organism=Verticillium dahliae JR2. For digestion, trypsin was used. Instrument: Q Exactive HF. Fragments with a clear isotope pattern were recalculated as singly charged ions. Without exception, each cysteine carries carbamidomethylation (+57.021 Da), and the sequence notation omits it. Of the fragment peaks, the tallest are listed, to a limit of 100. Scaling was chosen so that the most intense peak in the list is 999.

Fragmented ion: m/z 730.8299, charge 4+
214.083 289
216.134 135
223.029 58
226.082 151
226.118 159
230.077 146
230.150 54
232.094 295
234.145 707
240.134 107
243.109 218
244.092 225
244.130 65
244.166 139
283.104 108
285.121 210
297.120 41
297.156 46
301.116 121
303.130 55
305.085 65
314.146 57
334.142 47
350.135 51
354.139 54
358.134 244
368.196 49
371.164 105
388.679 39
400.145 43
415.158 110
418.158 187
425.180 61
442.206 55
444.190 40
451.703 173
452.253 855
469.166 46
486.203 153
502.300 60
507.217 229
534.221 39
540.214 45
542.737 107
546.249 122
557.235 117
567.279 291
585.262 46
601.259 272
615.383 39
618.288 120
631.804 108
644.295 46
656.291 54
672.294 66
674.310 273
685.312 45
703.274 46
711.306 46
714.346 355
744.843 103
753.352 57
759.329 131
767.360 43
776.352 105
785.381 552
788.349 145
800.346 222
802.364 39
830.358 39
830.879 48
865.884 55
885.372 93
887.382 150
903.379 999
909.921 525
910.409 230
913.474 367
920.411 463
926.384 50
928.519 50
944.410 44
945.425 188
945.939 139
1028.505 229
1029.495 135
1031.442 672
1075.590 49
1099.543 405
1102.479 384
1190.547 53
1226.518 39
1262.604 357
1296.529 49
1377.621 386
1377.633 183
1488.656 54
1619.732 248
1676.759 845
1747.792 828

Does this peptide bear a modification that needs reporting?
No, there is none to report.

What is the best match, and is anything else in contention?
#1 SGSADKGAGGDQAAAGNQDYADKAFDFASK	0.99

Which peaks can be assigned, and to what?
214.083 b3-H2O; 216.134 y2-H2O; 230.077 internal-GGD; 232.094 b3; 234.145 y2; 243.109 internal-NQ; 244.092 internal-DQ; 244.130 internal-DK; 285.121 b4-H2O; 301.116 internal-GDQ; 303.130 b4; 314.146 internal-AAGN; 334.142 internal-AFD; 350.135 internal-DYA; 358.134 internal-NQD; 400.145 b5-H2O; 415.158 internal-GNQD; 418.158 b5; 452.253 y4; 507.217 b12-H2O²⁺; 542.737 b13-H2O²⁺; 546.249 b6; 567.279 y5; 585.262 b7-H2O; 631.804 y11²⁺; 656.291 b8-H2O; 674.310 b8; 714.346 y6; 744.843 y13-NH3²⁺; 753.352 y13²⁺; 785.381 y7; 788.349 b10; 830.358 y15-NH3²⁺; 865.884 y16-NH3²⁺; 885.372 b11-H2O; 903.379 b11; 909.921 y17²⁺; 913.474 y8; 945.425 y18²⁺; 1028.505 y9; 1031.442 b12; 1099.543 y10; 1102.479 b13; 1262.604 y11; 1377.633 y12; 1488.656 y13-NH3; 1619.732 y14; 1676.759 y15; 1747.792 y16

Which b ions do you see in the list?
b3, b4, b5, b6, b8, b10, b11, b12 and b13.